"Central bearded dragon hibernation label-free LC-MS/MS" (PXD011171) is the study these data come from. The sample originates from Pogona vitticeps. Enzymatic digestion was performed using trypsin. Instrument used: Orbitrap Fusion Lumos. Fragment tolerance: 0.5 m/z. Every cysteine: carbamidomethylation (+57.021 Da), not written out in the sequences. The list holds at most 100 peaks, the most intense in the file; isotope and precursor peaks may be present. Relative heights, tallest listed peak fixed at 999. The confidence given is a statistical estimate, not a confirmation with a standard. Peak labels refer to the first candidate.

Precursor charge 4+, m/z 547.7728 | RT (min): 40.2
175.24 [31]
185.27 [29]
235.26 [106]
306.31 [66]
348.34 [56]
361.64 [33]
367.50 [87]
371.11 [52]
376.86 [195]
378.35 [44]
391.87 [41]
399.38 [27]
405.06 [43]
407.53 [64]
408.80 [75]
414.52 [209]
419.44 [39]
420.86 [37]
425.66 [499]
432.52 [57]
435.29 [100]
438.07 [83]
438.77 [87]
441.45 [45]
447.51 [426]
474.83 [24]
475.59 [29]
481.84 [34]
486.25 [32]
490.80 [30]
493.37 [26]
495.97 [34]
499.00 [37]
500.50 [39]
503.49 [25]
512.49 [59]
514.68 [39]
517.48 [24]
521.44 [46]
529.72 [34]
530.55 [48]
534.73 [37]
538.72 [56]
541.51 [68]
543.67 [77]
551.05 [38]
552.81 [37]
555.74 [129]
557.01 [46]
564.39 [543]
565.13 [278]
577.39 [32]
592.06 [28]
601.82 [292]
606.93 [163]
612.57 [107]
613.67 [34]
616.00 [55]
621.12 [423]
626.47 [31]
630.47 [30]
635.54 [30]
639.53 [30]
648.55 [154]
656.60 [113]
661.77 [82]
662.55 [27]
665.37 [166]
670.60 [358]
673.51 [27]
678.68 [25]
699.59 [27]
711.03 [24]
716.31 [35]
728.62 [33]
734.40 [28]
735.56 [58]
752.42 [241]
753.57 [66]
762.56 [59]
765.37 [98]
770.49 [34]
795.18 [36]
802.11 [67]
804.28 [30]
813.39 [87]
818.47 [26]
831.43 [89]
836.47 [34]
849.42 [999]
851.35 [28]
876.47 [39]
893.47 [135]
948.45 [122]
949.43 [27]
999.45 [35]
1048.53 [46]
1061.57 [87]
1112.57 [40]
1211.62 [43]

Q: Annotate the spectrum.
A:
| m/z | ion |
|---|---|
| 175.24 | y1 +R |
| 306.31 | y2 +M |
| 435.29 | y3 +E |
| 665.37 | y5 +TE |
| 752.42 | y6 +S |
| 849.42 | y7 +P |
| 425.66 | y7 2+ |
| 948.45 | y8 +V |
| 1061.57 | y9 +L |
| 648.55 | y11 2+ +PH |
| 770.49 | y13 2+ +ED |
| 521.44 | b5 |
| 893.47 | b8 +KED |
| 621.12 | b11 2+ +PHL |
| 414.52 | b11 3+ |
| 670.60 | b12 2+ +V |
| 813.39 | b15 2+ +PST |
| 734.40 | y6-H2O |
| 831.43 | y7-H2O |
| 376.86 | y6 2+ or b10 3+ |
| 447.51 | b8 2+ or b12 3+ |
| 564.39 | y4 or b10 2+ |
| 753.57 | y6 iso1 |
| 949.43 | y8 iso1 |

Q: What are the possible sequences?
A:
- KYAGTKEDPHLVPSTEEMR - very strong

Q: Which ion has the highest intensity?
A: The ion y7 gives the peak at m/z 849.42; it corresponds to the last 7 residues (PSTEEMR), charge 1+.

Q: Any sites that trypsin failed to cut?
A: Yes; the enzyme missed 2, after K1 and K6.

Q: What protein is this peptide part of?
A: Cytochrome c oxidase subunit 5B, mitochondrial (COX5B, A0ABM5G0W0), residues 69 to 87.

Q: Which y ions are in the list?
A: y1, y2, y3, y5, y6, y7, y8, y9, y11 and y13.